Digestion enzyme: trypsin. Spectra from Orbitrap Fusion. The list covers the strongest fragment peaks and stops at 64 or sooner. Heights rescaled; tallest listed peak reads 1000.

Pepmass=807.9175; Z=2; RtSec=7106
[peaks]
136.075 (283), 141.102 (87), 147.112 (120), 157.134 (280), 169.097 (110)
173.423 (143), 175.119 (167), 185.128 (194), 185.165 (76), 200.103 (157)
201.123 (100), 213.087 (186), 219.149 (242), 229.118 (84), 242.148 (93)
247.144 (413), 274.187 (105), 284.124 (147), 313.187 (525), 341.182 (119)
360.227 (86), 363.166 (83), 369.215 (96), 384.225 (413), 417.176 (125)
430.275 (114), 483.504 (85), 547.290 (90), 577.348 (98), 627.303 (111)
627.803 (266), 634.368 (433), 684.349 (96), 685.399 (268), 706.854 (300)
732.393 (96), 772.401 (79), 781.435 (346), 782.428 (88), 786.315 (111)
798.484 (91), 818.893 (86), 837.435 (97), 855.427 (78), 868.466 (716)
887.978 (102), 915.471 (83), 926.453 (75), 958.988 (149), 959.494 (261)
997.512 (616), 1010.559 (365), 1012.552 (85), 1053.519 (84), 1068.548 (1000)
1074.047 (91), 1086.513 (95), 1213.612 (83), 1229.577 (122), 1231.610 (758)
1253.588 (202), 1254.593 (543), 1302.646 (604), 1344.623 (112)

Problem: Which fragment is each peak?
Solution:
175.119 → y1 +R
274.187 → y2 +V
430.275 → y4 +GV
577.348 → y5 +F
634.368 → y6 +G
781.435 → y7 +F
868.466 → y8 +S
997.512 → y9 +E
1068.548 → y10 +A
1231.610 → y11 +Y
1302.646 → y12 +A
772.401 → y14^2 +IQ
185.128 → b2 +AI
313.187 → b3 +Q
384.225 → b4 +A
547.290 → b5 +Y
1213.612 → y11-H2O
706.854 → y13-H2O^2
157.134 → a2
200.103 → internal QA
242.148 → internal IQ
363.166 → internal QAY
136.075 → imm(Y)

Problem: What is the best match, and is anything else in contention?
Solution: AIQAYAESFGFGVVR
Est. probability: 99%